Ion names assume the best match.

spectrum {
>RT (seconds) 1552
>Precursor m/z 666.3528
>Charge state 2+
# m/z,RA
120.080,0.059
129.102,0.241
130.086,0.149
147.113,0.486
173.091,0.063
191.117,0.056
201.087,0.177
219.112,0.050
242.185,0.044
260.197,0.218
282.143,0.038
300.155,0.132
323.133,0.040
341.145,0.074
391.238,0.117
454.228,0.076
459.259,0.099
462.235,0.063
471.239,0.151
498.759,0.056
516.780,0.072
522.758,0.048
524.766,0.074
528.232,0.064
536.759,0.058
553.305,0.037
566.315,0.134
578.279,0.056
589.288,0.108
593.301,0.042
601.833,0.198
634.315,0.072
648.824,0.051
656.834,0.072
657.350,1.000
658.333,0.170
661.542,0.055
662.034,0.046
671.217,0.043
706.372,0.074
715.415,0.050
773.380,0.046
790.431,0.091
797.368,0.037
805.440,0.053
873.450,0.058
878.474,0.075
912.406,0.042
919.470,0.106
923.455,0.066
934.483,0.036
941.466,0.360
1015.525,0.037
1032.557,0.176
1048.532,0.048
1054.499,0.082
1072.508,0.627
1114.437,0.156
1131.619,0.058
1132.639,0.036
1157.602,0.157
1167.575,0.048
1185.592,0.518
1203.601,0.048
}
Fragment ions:
y1 147.113
y2 260.197
y3 391.238
y6 790.431
y7 919.470
y8 1032.557
y8²⁺ 516.780
y9 1131.619
y9²⁺ 566.315
y10²⁺ 601.833
b2 201.087
b3 300.155
b8 941.466
b8²⁺ 471.239
b9 1072.508
b9²⁺ 536.759
b10 1185.592
b10²⁺ 593.301
y1-H2O 129.102
y1-NH3 130.086
y2-H2O 242.185
y8-NH3 1015.525
b3-H2O 282.143
b8-H2O 923.455
b8-H2O²⁺ 462.235
b9-H2O 1054.499
b10-H2O 1167.575
a2 173.091
a10 1157.602
precursor-H2O²⁺ 657.350
Match: EAVLERNEMIK 99%
Monoisotopic mass: 1330.6915 Da
Error: -0.3 ppm
Matched intensity: 73%
Bonds covered: 8 of 10
Precursor neutral mass: 1330.691 Da
Order taken from the database: R6-E8

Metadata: Sample conditions: run type: standard. MS/MS fragmentation: HCD. No biological sample was used; the peptides were synthesised.